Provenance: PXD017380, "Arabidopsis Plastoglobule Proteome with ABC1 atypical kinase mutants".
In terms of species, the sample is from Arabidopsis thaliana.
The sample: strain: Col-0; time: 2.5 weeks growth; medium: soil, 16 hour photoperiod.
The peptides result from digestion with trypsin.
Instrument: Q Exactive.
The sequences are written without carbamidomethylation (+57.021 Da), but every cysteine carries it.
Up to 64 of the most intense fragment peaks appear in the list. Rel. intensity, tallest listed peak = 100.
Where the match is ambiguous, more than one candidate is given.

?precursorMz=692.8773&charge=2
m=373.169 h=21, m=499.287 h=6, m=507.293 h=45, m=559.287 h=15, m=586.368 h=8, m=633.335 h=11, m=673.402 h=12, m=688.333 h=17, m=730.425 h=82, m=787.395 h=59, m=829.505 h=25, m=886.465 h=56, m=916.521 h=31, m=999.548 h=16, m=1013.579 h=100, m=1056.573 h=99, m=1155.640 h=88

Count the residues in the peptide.
Its length is 13 residues.

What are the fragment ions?
b(5) (499.287); y(5) (559.287); y(6) (688.333); y(7) (787.395); y(8) (886.465); y(9) (999.548); y(10) (1056.573); y(11) (1155.640)

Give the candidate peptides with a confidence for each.
TQVGLVVESAEPR (almost certain)